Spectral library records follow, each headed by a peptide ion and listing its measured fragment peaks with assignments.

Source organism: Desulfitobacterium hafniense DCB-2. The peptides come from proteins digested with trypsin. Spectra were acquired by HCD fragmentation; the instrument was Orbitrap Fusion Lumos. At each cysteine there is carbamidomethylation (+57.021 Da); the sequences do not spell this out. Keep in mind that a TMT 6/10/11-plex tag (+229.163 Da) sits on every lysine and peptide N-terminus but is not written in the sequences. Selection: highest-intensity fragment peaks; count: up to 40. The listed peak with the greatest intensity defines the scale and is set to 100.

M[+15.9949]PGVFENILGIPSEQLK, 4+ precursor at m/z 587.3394
376.278 ... 100.0 (y1)
630.353 ... 82.8 (b4)
489.363 ... 61.1 (y2)
120.081 ... 50.8 (imm F)
1020.508 ... 45.5 (b7)
178.251 ... 43.0
377.208 ... 41.2 (b1)
930.552 ... 39.3 (y6)
465.780 ... 35.2 (y6++)
230.172 ... 33.4 (cleaved tag)
777.422 ... 31.7 (b5)
617.422 ... 27.0 (y3)
833.499 ... 24.5 (y5)
531.283 ... 24.2 (b3)
956.510 ... 23.1 (b7-CH4SO)
906.466 ... 19.9 (b6)
277.120 ... 19.7 (int. FE)
566.354 ... 19.1 (b4-CH4SO)
296.126 ... 17.1 (int. PSE-H2O)
746.466 ... 16.7 (y4)
442.196 ... 15.4 (int. PSEQ)
463.788 ... 14.5
600.396 ... 14.3 (y3-NH3)
314.137 ... 13.8 (int. PSE)
185.093 ... 13.2 (int. PS)
559.333 ... 12.8
602.357 ... 12.3 (a4)
200.140 ... 11.9
677.350 ... 11.8
157.098 ... 11.7 (int. GV)
167.082 ... 11.6 (int. PS-H2O)
400.256 ... 11.5
538.359 ... 10.2
391.164 ... 10.1 (int. FEN)
226.084 ... 10.0
102.055 ... 9.8 (imm E)
567.300 ... 9.7
545.836 ... 8.9
300.210 ... 8.8
842.466 ... 8.6 (b6-CH4SO)
ID confidence: confident